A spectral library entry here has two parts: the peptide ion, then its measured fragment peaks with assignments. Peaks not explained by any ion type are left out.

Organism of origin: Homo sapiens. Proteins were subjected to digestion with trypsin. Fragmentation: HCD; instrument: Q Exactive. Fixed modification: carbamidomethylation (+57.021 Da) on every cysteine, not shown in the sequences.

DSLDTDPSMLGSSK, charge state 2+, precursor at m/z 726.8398
129.10	10	y1-H2O
130.09	4	y1-NH3
147.11	9	y1
173.13	6	internal-SL-CO
175.07	15	a2
183.12	3	internal-SL-H2O
185.06	3	b2-H2O
189.09	4	internal-DT-CO
199.07	3	internal-DT-H2O
201.13	8	internal-SL
203.07	27	b2
217.09	9	internal-DT
229.12	12	internal-LD
234.15	5	y2
288.16	3	a3
298.14	32	b3-H2O
316.15	10	b3
321.18	5	y3
330.17	4	internal-LDT
378.20	20	y4
403.71	5	y8²⁺
413.17	4	b4-H2O
431.18	10	b4
491.29	15	y5
514.22	4	b5-H2O
532.22	6	b5
560.26	4	y11-H2O²⁺
616.81	3	y12-H2O²⁺
622.33	7	y6
629.24	5	b6-H2O
669.31	4	y13²⁺
709.37	11	y7
788.40	6	y8-H2O
806.42	100	y8
921.44	23	y9
1022.50	28	y10
1119.53	8	y11-H2O
1137.53	36	y11
1250.60	4	y12
Confidence: 99%